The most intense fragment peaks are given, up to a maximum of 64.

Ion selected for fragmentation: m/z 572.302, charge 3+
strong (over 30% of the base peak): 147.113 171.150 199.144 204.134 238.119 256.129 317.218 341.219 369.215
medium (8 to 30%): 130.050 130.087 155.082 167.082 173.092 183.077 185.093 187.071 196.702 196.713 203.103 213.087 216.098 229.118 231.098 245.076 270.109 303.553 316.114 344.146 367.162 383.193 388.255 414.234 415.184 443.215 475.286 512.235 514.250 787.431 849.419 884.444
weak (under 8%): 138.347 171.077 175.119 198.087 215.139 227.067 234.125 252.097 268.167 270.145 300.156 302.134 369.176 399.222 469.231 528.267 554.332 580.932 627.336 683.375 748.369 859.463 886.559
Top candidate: VVEN(+0.98)ALTEASQPSAIGK
Posterior probability: 98%
Close rivals: n/a
Calculated mass: 1713.8785 Da
Explained intensity: 56%
Bond coverage: 10 of 16
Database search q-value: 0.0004
From protein: Dentin sialophosphoprotein (DSPP, F7BYK3)
Observed mass: 1713.884 Da
Order taken from the database: E3-N4, T7-A9, S10-P12
Fragment matches: 171.150 (a2+); 256.129 (int PSA); 204.134 (y2+); 238.119 (int PSA-H2O); 199.144 (b2+); 369.215 (int PSAI); 317.218 (y3+); 147.113 (y1+); 787.431 (y8+); 316.114 (int EN(+0.98)A); 388.255 (y4+); 475.286 (y5+); 130.087 (y1-NH3+); 415.184 (int VEN(+0.98)A); 514.250 (b5+); 344.146 (int VEN(+0.98)); 443.215 (b4+); 300.156 (int N(+0.98)AL); 683.375 (y7-NH3+); 554.332 (y6-H2O+); 302.134 (int TEA); 627.336 (b6+)

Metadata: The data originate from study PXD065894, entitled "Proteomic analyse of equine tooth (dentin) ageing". Source species: Equus caballus. Sample details: material: dentin. The protease here was trypsin. What were the spectra measured on? Q Exactive HF.